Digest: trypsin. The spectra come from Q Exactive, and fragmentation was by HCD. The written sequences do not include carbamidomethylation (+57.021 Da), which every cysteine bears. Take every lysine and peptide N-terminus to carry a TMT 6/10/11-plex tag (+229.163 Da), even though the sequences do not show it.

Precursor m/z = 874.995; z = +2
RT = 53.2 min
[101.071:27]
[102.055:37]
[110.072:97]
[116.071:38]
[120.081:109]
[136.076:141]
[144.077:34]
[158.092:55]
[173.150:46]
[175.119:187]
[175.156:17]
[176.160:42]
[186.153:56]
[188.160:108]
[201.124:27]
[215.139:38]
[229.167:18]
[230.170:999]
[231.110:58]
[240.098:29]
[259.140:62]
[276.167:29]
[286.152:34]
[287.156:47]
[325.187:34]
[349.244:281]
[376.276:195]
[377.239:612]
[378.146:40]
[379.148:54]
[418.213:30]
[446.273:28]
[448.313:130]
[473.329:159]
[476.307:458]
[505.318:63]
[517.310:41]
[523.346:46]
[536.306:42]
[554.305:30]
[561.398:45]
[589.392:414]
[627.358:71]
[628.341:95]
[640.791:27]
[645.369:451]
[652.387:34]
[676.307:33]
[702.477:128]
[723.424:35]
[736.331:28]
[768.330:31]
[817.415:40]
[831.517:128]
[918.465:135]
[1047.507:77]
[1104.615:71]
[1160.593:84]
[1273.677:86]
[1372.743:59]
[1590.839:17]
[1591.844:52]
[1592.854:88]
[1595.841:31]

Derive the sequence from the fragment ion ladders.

The precursor, m/z 874.995 with charge state 2+, has neutral mass 1747.975 Da.

The y series is read from the C-terminus and starts from water plus a proton (19.018):
y1 175.119: +156.101 = R
y2 276.167: +101.048 = T
y4 446.273: +170.106 = a mass that would fit A + V, or G + L/I
y5 517.310: +71.037 = A
y6 645.369: +128.059 = Q
y8 817.415: +172.046 = a mass that would fit D + G
y9 918.465: +101.050 = T
y10 1047.507: +129.042 = E
y11 1160.593: +113.086 = L/I
y12 1273.677: +113.084 = L/I
y13 1372.743: +99.066 = V
The whole peptide (MH+) lies 376.24 above the last y ion, matching F with the terminal +229.16

b ladder, starting at 1.007 for a proton, read from the N-terminus:
b1 377.239: +376.232 = F with the terminal +229.16
b2 476.307: +99.068 = V
b3 589.392: +113.085 = L/I
b4 702.477: +113.085 = L/I
b5 831.517: +129.040 = E
b 1104.615: +273.098 = a mass that would fit C(+57.02) + L/I, or S + W

From these steps alone: FVLLET{172.046}QA{170.106}TR. Leu and Ile weigh the same, so both are written L.

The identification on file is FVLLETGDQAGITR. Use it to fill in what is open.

172.046: GD, 172.048 by calculation
170.106: GI, 170.106 by calculation
Its calculated mass is 1747.967 Da, and the precursor gives 1747.975.

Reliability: 99%
Annotation:
- imm Q, 101.071
- imm E, 102.055
- imm F, 120.081
- y_1-17, 158.092
- y_1, 175.119
- int. IT, 215.139
- whole tag, 230.170
- y_2-17, 259.140
- y_2, 276.167
- a_1, 349.244
- b_1, 377.239
- y_4, 446.273
- a_2, 448.313
- b_2, 476.307
- y_5, 517.310
- a_3, 561.398
- b_3, 589.392
- y_6-18, 627.358
- y_6-17, 628.341
- y_6, 645.369
- b_4, 702.477
- y_8, 817.415
- b_5, 831.517
- y_9, 918.465
- y_10, 1047.507
- b_8, 1104.615
- y_11, 1160.593
- y_12, 1273.677
- y_13, 1372.743